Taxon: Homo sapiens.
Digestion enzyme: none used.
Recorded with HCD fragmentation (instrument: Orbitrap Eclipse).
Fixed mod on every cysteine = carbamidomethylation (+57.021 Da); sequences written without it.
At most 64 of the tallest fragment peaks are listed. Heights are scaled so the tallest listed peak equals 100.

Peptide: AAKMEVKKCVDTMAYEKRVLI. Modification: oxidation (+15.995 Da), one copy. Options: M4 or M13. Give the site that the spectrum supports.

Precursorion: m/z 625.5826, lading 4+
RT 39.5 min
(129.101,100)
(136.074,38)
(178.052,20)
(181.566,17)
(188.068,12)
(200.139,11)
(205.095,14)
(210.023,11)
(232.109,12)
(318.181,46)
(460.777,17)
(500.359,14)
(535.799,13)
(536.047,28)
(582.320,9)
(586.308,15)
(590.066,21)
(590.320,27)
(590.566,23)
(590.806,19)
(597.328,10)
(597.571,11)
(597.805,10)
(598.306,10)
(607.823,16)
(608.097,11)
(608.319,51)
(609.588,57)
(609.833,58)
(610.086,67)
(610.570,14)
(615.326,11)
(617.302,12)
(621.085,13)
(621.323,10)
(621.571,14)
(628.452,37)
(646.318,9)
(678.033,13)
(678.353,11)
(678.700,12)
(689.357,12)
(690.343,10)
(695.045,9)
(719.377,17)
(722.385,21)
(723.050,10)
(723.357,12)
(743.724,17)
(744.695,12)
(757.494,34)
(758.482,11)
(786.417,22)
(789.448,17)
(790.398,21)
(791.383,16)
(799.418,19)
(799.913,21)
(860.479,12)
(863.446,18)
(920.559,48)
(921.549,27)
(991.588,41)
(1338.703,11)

The modification is located at M4, i.e. AAKM[+15.9949]EVKKCVDTMAYEKRVLI. Agreement with b12^2 at 689.357, y13^2 at 799.418 and y14^2 at 863.446 is found for M4 but not for M13.

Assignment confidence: high, 99%
Explained peaks: 136.074: immonium Y; 460.777: y7^2; 500.359: y4; 590.066: y19^4; 590.320: y19^4 M+1; 590.566: y19^4 M+2; 607.823: y20^4; 609.588: parent-CH4SO^4; 609.833: parent-CH4SO^4 M+1; 610.086: parent-CH4SO^4 M+2; 621.085: parent-H2O^4; 621.323: parent-NH3^4; 621.571: parent-NH3^4 M+1; 628.452: y5; 646.318: b6; 689.357: b12^2; 743.724: y18^3; 757.494: y6; 786.417: y19^3; 790.398: b14^2; 799.418: y13^2; 799.913: y13^2 M+1; 863.446: y14^2; 920.559: y7; 991.588: y8; 1338.703: y11